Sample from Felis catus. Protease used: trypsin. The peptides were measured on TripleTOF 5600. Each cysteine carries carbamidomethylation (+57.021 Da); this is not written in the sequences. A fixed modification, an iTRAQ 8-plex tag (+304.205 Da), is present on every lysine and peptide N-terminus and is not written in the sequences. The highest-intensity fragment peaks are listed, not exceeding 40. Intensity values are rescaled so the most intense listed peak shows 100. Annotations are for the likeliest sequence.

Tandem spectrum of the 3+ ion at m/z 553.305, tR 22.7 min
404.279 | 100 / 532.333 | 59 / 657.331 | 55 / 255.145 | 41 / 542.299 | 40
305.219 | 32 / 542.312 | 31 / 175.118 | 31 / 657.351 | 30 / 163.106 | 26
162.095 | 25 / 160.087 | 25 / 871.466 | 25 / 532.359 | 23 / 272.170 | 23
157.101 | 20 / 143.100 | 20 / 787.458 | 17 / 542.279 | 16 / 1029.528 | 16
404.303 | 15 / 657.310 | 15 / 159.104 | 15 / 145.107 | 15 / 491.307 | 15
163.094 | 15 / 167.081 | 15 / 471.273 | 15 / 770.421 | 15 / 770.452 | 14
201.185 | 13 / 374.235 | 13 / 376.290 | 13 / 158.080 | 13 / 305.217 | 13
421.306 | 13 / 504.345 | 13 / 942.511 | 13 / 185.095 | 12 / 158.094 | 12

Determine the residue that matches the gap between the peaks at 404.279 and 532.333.
Gap 128.054: glutamine (Q), residue mass 128.059.

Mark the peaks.
175.12 → y1 +R
272.17 → y2 +P
471.27 → y4 +AQ
542.30 → y5 +A
657.33 → y6 +D
770.42 → y7 +L
871.47 → y8 +T
942.51 → y9 +A
1029.53 → y10 +S
404.28 → b1 +V
532.33 → b2 +Q
787.46 → b5 +PSA
158.09 → y1-NH3
255.15 → y2-NH3
376.29 → a1
504.35 → a2

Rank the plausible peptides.
VQPSATLDAAQPR
Confidence: 0.99

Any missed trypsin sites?
There are none.

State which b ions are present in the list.
b1, b2 and b5.